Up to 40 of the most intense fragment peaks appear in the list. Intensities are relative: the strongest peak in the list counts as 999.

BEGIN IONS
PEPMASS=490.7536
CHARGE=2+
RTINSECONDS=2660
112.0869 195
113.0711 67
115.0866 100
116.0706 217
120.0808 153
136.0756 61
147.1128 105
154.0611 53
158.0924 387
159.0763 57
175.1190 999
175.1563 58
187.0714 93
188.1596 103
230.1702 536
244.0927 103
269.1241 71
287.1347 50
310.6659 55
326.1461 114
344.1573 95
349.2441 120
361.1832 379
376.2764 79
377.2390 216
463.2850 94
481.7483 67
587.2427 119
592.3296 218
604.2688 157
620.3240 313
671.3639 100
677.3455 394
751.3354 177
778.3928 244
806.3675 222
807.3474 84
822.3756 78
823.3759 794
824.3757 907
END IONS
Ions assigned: 175.1190 is y1 +R, 361.1832 is y3 +GE, 620.3240 is b4, 677.3455 is b5 +G, 158.0924 is y1-NH3, 287.1347 is y2-NH3, 344.1573 is y3-NH3, 592.3296 is a4, 481.7483 is parent-H2O^2, 112.0869 is imm R-NH3, 120.0808 is imm F, 230.1702 is whole tag
Peptide call: [+229.1629]-GADFGER, leaning

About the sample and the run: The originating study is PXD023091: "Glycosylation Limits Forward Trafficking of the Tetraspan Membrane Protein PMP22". Species: Homo sapiens. Experimental condition: strain: HEK293; material: cell lysate; treatment: anti-myc co-immunoprecipitation (PMP22 bait); extract: anti-myc immunoprecipitate; method: TMT 6-plex, MudPIT LC-MS/MS. The proteins had been digested by trypsin. Fragmentation | HCD.